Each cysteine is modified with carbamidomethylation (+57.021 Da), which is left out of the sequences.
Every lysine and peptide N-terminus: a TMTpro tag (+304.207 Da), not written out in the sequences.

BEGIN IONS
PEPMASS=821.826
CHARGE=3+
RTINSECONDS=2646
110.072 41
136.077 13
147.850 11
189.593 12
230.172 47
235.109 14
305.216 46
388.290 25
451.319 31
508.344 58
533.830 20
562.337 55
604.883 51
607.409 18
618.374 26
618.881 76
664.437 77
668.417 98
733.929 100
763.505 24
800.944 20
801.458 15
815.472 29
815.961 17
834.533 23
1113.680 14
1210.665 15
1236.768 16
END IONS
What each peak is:
- y1 +K, 451.319
- y2 +G, 508.344
- y3 +V, 607.409
- y4 +G, 664.437
- y5 +V, 763.505
- y6 +A, 834.533
- b4^2+, 533.830
- b5^2+ +G, 562.337
- b6 +I, 1236.768
- b6^2+, 618.881
- b7^2+ +V, 668.417
- b8^2+ +M, 733.929
- b9^2+ +Y, 815.472
- y9-NH3, 1210.665
- internal YA, 235.109
- Y immonium, 136.077
- cleaved tag, 305.216
Interpretation: AKEEGIVMYAVGVGK
Confidence: confident, 99%
Monoisotopic mass: 2462.4389 Da; Matched intensity: 72%; Backbone bonds with an ion: 11 of 14; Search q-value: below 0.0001; Protein: Matrilin-4 (Matn4, O89029); Location: 515-529; Taxon: Mus musculus; Observed mass: 2462.456 Da

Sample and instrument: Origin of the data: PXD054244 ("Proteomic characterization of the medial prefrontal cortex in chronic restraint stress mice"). The specimen is from Mus musculus. The sample: material: medial prefrontal cortex. The proteins had been digested by trypsin. MS/MS acquired on Orbitrap Fusion Lumos.